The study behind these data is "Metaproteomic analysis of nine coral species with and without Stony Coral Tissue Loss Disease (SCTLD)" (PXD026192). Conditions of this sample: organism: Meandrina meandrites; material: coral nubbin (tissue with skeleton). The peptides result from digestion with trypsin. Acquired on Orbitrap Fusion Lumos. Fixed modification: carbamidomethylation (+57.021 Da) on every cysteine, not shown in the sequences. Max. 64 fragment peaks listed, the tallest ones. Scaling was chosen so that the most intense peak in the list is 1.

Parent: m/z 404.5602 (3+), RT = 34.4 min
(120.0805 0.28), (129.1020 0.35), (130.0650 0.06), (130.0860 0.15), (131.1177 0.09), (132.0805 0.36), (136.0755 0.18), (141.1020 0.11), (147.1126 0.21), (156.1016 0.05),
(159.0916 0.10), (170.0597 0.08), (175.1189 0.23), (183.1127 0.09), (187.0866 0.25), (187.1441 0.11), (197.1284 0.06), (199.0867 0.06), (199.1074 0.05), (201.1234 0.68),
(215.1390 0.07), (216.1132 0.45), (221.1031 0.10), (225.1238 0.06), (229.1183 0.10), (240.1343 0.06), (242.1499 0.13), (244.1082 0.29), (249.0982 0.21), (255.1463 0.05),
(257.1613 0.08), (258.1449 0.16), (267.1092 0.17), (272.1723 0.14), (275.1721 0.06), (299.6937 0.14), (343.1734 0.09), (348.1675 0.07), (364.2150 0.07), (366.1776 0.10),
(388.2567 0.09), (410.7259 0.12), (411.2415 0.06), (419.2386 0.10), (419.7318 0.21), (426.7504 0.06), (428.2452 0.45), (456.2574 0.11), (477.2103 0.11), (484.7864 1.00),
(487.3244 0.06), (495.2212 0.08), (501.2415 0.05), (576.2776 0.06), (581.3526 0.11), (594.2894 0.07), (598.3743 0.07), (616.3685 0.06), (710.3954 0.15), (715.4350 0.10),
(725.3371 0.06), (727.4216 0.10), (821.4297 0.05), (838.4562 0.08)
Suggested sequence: GWIQEGLRPR
Confidence: very strong
Alternative assignments: none
Mods: none
Molecular formula: C54H86N18O14
Matched intensity: 40%
Residues whose order the peaks leave open: G1-W2, G6-R8
Peak identities: {"159.0916": "imm(W)", "175.1189": "y1", "216.1132": "a2", "244.1082": "b2", "255.1463": "y2-NH3", "272.1723": "y2", "299.6937": "y5 2+", "364.2150": "y6 2+", "419.2386": "y7-H2O 2+", "419.7318": "y7-NH3 2+", "428.2452": "y7 2+", "456.2574": "int EGLR", "484.7864": "y8 2+", "581.3526": "y5-NH3", "598.3743": "y5", "710.3954": "y6-NH3", "727.4216": "y6", "838.4562": "y7-NH3"}
Probable second peptide in the scan: DLEHVEVLQK [z=3] - y1 147.1126, b2 229.1183, y2 275.1721, y3 388.2567, y4 487.3244, b4 495.2212, b5 594.2894, y5 616.3685, y6 715.4350